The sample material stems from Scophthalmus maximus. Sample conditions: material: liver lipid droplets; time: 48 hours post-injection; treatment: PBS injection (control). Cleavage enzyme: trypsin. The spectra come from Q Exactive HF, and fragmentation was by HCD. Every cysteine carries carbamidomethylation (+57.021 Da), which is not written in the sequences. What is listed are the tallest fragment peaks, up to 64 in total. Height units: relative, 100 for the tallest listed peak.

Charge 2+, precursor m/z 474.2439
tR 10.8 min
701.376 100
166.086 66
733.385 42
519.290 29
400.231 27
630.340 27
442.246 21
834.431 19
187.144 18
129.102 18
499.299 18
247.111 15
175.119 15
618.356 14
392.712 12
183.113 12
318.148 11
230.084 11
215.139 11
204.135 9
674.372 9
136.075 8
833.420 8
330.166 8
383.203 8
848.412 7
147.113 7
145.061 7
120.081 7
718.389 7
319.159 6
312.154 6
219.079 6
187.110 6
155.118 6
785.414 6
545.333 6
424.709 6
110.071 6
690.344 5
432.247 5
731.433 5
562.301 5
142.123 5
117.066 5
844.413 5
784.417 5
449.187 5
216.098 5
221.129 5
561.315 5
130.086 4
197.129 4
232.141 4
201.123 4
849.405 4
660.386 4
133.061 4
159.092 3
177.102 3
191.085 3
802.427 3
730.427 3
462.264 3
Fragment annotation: {"701.376": "y6+", "400.231": "y3+", "630.340": "y5+", "442.246": "precursor-CH4SO++", "499.299": "y4+", "247.111": "b2+", "175.119": "y1+", "392.712": "y7-CH4SO++", "183.113": "b2-CH4SO+", "318.148": "b3+", "383.203": "y3-NH3+", "848.412": "y7+", "424.709": "y7++", "784.417": "y7-CH4SO+", "449.187": "b4+"}
Top candidate: VM(ox)AMVPQR
Posterior probability: 0.99
Theoretical neutral mass: 946.4728 Da
Backbone bonds with an ion: 6 of 7
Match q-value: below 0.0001
Probable second peptide in the scan: SGQELLDGK, charge 2, m/z 473.74; its peaks: b2+ 145.061, y1+ 147.113, y2+ 204.135, y3+ 319.159, y4+ 432.247, y5+ 545.333, y6+ 674.372, y7+ 802.427